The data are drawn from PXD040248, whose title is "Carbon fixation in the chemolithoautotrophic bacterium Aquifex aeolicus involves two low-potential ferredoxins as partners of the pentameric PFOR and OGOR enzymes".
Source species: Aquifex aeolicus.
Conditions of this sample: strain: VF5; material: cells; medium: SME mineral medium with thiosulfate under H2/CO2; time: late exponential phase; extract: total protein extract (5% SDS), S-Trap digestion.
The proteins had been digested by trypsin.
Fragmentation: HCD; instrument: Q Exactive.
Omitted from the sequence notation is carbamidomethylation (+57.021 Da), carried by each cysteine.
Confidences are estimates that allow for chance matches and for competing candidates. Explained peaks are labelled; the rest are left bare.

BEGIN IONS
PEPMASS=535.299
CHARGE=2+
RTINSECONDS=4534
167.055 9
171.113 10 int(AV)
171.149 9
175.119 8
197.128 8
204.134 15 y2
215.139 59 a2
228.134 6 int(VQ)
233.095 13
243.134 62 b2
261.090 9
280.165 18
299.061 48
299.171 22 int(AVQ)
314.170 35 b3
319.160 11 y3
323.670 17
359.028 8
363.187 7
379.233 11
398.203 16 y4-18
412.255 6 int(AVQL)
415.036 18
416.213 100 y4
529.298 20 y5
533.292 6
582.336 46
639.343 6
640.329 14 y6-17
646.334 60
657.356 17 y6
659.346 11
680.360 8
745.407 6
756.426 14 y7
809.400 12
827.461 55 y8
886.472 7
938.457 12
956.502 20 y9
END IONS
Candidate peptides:
  IEAVQLPN(deam)GK (99%)
Chemical formula: C47H80N12O16 | Intensity explained: 58% | Protein: NADH-quinone oxidoreductase subunit I (nuoI, O67337) | Species: Aquifex aeolicus | Precursor neutral mass: 1068.583 Da | Stretches of unproven order: G9-K10